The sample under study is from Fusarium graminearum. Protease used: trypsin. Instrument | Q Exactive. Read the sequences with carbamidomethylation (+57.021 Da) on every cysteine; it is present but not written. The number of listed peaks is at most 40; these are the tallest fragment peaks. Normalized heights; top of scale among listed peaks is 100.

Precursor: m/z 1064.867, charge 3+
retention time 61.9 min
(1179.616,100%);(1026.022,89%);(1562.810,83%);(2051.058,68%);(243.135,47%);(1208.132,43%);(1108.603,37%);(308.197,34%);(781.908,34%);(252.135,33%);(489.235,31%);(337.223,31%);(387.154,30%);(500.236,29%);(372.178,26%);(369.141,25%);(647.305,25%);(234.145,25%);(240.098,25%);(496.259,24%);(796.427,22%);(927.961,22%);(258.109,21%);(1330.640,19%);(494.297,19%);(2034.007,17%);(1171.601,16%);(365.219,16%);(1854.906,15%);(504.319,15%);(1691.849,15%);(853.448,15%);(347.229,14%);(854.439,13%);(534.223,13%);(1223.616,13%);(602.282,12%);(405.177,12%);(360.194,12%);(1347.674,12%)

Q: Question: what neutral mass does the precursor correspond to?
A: 3191.579 Da [(m/z − 1.00728) × 3].

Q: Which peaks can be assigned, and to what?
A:
234.145,y2+
240.098,int. EQ-H2O
243.135,b2+
252.135,int. GPP
258.109,int. EQ
308.197,int. PPI
347.229,y3+
360.194,int. PVY
365.219,int. GPPI
369.141,int. EEQ-H2O
372.178,b3+
387.154,int. EEQ
405.177,int. EQF
489.235,int. PVYE
494.297,y4+
500.236,b4+
504.319,int. PPIPV
534.223,int. EEQF
647.305,b5+
781.908,y14++
927.961,y16++
1026.022,y18++
1108.603,y10+
1179.616,y21++
1208.132,y22++
1562.810,y14+
1691.849,y15+
1854.906,y16+
2034.007,y18-NH3+

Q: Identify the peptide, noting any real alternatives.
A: IEEQFMGPPIPVYEPLEDGSKDNIFISK
Conf.: 99%